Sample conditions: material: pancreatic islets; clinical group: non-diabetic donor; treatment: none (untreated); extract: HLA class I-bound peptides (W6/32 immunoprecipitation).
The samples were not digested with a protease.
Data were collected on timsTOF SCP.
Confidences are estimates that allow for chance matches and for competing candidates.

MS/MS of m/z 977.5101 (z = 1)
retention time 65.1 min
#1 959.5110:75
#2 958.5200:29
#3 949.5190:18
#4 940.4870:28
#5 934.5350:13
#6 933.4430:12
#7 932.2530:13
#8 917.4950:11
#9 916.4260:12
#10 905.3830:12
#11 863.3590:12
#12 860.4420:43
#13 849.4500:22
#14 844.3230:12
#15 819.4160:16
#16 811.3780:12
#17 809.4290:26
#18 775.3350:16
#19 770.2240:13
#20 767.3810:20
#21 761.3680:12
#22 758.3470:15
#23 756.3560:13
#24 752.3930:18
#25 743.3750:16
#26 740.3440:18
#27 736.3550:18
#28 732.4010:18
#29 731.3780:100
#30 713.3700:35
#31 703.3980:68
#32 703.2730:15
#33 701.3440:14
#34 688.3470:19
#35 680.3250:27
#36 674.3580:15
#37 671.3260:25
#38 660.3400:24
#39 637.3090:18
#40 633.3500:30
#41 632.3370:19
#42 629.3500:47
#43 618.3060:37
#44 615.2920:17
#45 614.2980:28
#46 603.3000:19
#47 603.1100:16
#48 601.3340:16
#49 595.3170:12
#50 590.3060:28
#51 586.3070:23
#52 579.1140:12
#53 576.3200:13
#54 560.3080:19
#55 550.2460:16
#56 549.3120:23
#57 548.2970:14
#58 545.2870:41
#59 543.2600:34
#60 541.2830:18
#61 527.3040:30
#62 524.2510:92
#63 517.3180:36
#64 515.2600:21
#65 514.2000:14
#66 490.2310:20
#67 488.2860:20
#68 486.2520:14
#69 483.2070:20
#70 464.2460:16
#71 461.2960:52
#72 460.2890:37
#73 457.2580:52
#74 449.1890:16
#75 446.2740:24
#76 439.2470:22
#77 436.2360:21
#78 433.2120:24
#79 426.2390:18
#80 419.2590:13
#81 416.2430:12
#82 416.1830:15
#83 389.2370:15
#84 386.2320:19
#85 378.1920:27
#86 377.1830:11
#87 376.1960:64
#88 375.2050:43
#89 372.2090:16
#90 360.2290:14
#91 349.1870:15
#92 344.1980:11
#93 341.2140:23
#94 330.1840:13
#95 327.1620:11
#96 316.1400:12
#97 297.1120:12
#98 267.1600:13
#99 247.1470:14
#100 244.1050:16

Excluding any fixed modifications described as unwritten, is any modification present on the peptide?
No modifications to list.

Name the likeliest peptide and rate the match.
{"FVAGLGWEV": "99%"}

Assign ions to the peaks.
433.2120 -> y3 | 490.2310 -> y4 | 603.3000 -> y5 | 660.3400 -> y6 | 247.1470 -> b2 | 375.2050 -> b4 | 488.2860 -> b5 | 731.3780 -> b7 | 860.4420 -> b8 | 527.3040 -> b6-H2O | 713.3700 -> b7-H2O | 460.2890 -> a5 | 703.3980 -> a7 | 959.5110 -> parent-H2O | 341.2140 -> internal VAGL

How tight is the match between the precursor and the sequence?
The deviation from the calculated m/z of 977.5091 is +1.0 ppm.

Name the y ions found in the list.
y3, y4, y5 and y6.